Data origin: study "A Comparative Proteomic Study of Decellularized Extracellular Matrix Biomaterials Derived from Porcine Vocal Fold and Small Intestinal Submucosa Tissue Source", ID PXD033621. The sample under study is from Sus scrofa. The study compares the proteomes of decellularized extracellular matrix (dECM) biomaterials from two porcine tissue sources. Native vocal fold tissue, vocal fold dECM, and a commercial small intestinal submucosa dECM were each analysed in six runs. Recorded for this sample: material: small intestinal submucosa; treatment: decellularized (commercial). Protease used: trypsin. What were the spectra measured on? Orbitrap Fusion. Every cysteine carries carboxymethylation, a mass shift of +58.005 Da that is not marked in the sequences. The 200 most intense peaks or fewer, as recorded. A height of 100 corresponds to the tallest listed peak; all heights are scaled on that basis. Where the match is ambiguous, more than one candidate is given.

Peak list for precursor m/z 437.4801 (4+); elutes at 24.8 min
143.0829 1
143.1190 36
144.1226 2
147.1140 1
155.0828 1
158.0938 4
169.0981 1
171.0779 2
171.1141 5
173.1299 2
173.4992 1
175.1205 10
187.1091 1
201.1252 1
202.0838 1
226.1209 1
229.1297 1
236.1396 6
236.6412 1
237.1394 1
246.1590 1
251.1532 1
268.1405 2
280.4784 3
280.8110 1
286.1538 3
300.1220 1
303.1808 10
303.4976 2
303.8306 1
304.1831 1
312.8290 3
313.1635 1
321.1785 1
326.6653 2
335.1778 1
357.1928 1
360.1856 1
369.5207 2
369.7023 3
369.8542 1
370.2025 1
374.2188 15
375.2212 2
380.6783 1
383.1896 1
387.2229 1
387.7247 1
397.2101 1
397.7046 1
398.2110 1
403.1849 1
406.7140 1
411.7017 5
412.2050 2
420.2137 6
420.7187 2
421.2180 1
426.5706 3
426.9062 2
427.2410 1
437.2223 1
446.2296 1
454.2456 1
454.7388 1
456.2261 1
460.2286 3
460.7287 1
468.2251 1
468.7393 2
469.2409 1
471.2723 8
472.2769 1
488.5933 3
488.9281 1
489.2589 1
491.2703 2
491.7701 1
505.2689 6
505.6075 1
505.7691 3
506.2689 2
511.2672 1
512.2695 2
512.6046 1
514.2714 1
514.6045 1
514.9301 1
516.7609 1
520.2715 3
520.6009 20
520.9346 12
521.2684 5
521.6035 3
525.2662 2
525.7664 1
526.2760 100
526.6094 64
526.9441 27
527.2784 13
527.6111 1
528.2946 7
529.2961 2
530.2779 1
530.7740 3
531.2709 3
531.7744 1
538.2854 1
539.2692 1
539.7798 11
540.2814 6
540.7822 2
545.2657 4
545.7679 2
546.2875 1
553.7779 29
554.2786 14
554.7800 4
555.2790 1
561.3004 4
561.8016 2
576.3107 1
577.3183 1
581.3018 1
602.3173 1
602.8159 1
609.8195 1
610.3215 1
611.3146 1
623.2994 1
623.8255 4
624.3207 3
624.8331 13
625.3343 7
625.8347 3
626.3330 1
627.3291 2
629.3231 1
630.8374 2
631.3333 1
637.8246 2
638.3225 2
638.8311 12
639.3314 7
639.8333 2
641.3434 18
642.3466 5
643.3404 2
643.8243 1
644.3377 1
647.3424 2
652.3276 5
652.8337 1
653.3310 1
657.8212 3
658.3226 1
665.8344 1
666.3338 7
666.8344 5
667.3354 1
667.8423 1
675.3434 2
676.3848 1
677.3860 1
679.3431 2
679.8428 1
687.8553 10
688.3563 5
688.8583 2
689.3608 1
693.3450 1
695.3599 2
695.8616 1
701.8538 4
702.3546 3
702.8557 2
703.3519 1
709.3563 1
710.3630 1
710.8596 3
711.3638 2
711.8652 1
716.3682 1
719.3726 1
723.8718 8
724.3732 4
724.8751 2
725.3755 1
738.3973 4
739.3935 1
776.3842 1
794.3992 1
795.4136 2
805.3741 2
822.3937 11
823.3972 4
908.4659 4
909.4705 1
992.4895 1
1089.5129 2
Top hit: GLP(+15.99)GERGRP(+15.99)GPP(+15.99)GPAGAR (confidence 80%); else none of these (confidence 20%)
Neutral mass: 1745.891 Da
Interpreted peaks:
  143.08 internal-P(+15.99)G-CO
  143.12 a2
  144.12 a2 isotope
  155.08 internal-GP
  158.09 y1-NH3
  169.10 internal-PA
  171.08 internal-P(+15.99)G
  171.11 b2
  175.12 y1
  226.12 internal-GPA
  229.13 y2-NH3
  236.14 y5^2+
  236.64 y5^2+ isotope
  246.16 y2
  286.15 y3-NH3
  300.12 internal-P(+15.99)GE
  303.18 y3
  304.18 y3 isotope
  321.18 y7^2+
  357.19 y4-NH3
  369.70 y8^2+
  370.20 y8^2+ isotope
  374.22 y4
  375.22 y4 isotope
  398.21 y9^2+
  426.57 y13^3+
  426.91 y13^3+ isotope
  427.24 y13^3+ 2nd isotope
  454.25 y5-NH3
  454.74 y10^2+
  456.23 internal-P(+15.99)GER
  471.27 y5
  472.28 y5 isotope
  488.59 y15^3+
  488.93 y15^3+ isotope
  489.26 y15^3+ 2nd isotope
  505.27 b10^2+
  505.77 b10^2+ isotope
  506.27 b10^2+ 2nd isotope
  511.27 y6-NH3
  526.28 y16^3+
  526.61 y16^3+ isotope
  526.94 y16^3+ 2nd isotope
  527.28 y16^3+ 3rd isotope
  528.29 y6
  529.30 y6 isotope
  561.30 y12^2+
  561.80 y12^2+ isotope
  610.32 b12^2+
  630.84 y13-NH3^2+
  631.33 y13-NH3^2+ isotope
  638.83 b13^2+
  639.33 b13^2+ isotope
  639.83 b13^2+ 2nd isotope
  641.34 y7
  642.35 y7 isotope
  666.33 b7-NH3
  667.34 b7-NH3 isotope
  695.36 y14-NH3^2+
  695.86 y14-NH3^2+ isotope
  723.87 y15-NH3^2+
  724.37 y15-NH3^2+ isotope
  724.88 y15-NH3^2+ 2nd isotope
  725.38 y15-NH3^2+ 3rd isotope
  738.40 y8
  795.41 y9
  908.47 y10
  909.47 y10 isotope